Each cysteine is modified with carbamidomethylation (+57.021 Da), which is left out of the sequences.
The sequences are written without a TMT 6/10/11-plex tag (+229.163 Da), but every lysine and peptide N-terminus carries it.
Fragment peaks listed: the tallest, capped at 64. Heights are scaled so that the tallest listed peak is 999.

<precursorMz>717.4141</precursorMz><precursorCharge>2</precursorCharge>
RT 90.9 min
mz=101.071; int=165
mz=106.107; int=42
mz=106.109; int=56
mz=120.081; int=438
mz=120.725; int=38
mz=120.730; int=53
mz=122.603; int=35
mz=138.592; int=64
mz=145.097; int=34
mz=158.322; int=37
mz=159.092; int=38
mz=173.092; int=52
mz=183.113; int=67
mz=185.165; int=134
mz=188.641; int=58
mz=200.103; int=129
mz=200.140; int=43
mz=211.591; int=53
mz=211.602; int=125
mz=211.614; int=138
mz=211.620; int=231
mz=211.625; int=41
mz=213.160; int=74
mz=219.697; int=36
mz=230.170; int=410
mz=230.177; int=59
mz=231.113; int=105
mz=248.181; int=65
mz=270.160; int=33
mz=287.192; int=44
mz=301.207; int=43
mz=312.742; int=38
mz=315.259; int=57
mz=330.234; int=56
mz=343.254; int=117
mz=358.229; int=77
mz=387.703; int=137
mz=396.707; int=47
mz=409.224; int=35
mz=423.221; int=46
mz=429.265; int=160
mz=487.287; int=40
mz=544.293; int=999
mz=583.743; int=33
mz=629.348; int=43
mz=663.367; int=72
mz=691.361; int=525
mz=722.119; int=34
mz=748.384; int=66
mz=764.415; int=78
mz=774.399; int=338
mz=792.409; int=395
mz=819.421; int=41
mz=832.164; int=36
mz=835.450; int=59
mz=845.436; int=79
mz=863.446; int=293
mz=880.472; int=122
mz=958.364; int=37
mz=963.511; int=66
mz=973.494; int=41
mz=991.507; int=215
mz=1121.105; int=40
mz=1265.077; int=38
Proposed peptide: GAADFTAQVIVL
How sure: 0.99
Modified residues: only the fixed ones
Molecular formula: C63[13C]4H109N14[15N]O19
Calculated monoisotopic mass: 1432.8129 Da
Intensity explained: 65%
Backbone bonds with an ion: 8 of 11
Observed mass: 1432.814 Da
Termini: one end was not made by the enzyme
Assigned peaks:
- 287.192: b1 +G
- 358.229: b2 +A
- 429.265: b3 +A
- 544.293: b4 +D
- 691.361: b5 +F
- 792.409: b6 +T
- 863.446: b7 +A
- 991.507: b8 +Q
- 213.160: y2-H2O
- 774.399: b6-H2O
- 845.436: b7-H2O
- 973.494: b8-H2O
- 330.234: a2
- 663.367: a5
- 764.415: a6
- 835.450: a7
- 963.511: a8
- 145.097: internal-TA-CO
- 173.092: internal-TA
- 200.103: internal-AQ
- 101.071: immonium Q
- 120.081: immonium F
- 230.170: intact tag

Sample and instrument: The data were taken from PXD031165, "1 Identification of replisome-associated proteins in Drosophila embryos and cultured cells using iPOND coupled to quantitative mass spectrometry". Origin (species): Drosophila melanogaster. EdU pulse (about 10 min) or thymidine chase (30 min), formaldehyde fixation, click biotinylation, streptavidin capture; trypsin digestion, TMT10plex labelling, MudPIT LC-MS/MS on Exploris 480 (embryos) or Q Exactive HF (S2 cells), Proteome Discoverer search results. Digested with trypsin. Fragment ions were generated by HCD.